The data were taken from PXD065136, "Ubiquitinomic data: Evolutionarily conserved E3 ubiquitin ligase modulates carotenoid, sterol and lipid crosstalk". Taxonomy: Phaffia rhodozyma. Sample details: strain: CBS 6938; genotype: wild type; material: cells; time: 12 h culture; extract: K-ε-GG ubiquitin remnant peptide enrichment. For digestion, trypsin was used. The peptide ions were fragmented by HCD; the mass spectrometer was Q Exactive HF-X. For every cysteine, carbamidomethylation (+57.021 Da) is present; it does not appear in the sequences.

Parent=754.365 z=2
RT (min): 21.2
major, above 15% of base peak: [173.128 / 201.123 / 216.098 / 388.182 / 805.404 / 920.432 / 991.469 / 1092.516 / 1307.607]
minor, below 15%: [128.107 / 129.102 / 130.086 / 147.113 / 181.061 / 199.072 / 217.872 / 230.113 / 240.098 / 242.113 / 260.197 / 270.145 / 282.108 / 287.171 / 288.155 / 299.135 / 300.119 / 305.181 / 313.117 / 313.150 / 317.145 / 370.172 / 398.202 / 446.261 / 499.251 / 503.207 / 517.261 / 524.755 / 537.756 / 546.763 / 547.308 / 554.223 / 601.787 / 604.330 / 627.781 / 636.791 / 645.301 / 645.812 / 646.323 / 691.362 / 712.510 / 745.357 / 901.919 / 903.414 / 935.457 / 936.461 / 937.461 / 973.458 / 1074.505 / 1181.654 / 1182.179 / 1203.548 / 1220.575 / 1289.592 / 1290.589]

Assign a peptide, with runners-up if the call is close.
TVSQTADNSGTGEIK
Confidence: confident

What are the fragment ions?
147.113 y1+; 260.197 y2+; 446.261 y4+; 547.308 y5+; 604.330 y6+; 691.362 y7+; 805.404 y8+; 920.432 y9+; 991.469 y10+; 1092.516 y11+; 546.763 y11++; 1220.575 y12+; 1307.607 y13+; 201.123 b2+; 288.155 b3+; 517.261 b5+; 129.102 y1-H2O+; 130.086 y1-NH3+; 973.458 y10-H2O+; 1074.505 y11-H2O+; 537.756 y11-H2O++; 1203.548 y12-NH3+; 601.787 y12-H2O++; 1289.592 y13-H2O+; 1290.589 y13-NH3+; 645.301 y13-H2O++; 270.145 b3-H2O+; 398.202 b4-H2O+; 499.251 b5-H2O+; 173.128 a2+; 745.357 precursor-H2O++; 216.098 internal-SQ; 230.113 internal-QT; 299.135 internal-SQT-H2O; 317.145 internal-SQT; 388.182 internal-SQTA

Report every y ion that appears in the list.
y1, y2, y4, y5, y6, y7, y8, y9, y10, y11, y12 and y13.

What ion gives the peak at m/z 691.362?
The signal at m/z 691.362 corresponds to y7+, namely the last 7 residues (SGTGEIK), charge 1+.

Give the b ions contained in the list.
b2, b3 and b5.

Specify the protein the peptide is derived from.
T-complex protein 1 subunit gamma (A0A0F7SS36), residues 180 to 194.